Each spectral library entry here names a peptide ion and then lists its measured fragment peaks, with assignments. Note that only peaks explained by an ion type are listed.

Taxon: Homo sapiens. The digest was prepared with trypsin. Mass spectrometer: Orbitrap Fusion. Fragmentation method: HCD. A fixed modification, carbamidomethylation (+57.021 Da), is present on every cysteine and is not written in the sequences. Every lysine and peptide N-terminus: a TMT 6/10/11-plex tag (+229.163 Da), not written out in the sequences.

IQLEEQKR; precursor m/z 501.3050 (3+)
102.055/18 = E immonium
175.119/38 = y1
230.170/100 = tag ion
315.259/23 = a1
330.721/28 = y3++
343.254/48 = b1
395.243/47 = y4++
471.313/51 = b2
515.350/16 = y2-NH3
580.332/27 = y7++
584.398/29 = b3
664.402/29 = b7++
713.441/44 = b4
842.485/18 = b5
Confidence: fairly high

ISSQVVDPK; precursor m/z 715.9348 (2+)
230.170/23 = tag ion
315.259/6 = a1
343.254/11 = b1
376.275/7 = y1
430.286/5 = b2
473.328/100 = y2
517.319/3 = b3
588.356/4 = y3
617.383/2 = a4
645.377/9 = b4
687.425/3 = y4
706.932/3 = precursor-H2O++
744.447/10 = b5
786.495/2 = y5
843.516/6 = b6
958.541/68 = b7
1001.584/2 = y7
1088.615/8 = y8
Confidence: high

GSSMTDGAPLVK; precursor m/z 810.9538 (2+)
230.170/76 = tag ion
287.192/11 = b1
374.223/11 = b2
376.276/80 = y1
461.255/15 = b3
475.344/29 = y2
592.297/18 = b4
685.481/96 = y4
693.345/13 = b5
801.952/36 = precursor-H2O++
808.372/100 = b6
813.539/79 = y6
865.392/36 = b7
908.436/33 = a8
928.568/13 = y7
936.430/99 = b8
1029.617/10 = y8
1033.483/11 = b9
1146.568/30 = b10
1245.636/36 = b11
1247.679/10 = y10
Confidence: high

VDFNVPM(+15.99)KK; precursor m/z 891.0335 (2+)
230.170/12 = tag ion
301.243/4 = a1
329.238/4 = b1
376.276/3 = y1
444.265/10 = b2
489.315/2 = y4++
563.338/2 = a3
591.334/3 = b3
677.385/2 = a4
705.378/10 = b4
733.531/2 = y2
776.450/7 = a5
804.446/11 = b5
859.035/100 = precursor-CH4SO++
882.526/3 = precursor-NH3++
913.623/17 = y4-CH4SO
977.624/7 = y4
1012.688/2 = y5-CH4SO
1126.735/2 = y6-CH4SO
1273.804/5 = y7-CH4SO
1388.832/3 = y8-CH4SO
Confidence: high

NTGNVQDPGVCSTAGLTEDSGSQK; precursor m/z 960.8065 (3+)
155.081/6 = PG internal
230.170/17 = tag ion
376.275/16 = y1
414.181/6 = PGVC internal
504.335/7 = y2
591.366/11 = y3
616.326/15 = b4
648.387/15 = y4
687.399/8 = a5
715.394/19 = b5
735.421/23 = y5
843.453/30 = b6
850.448/22 = y6
941.456/6 = b7-NH3
958.479/100 = b7
979.490/21 = y7
1080.537/36 = y8
1112.553/15 = b9
1183.628/6 = a10
1193.618/7 = y9
1211.622/26 = b10
1250.644/25 = y10
1321.678/10 = y11
Confidence: high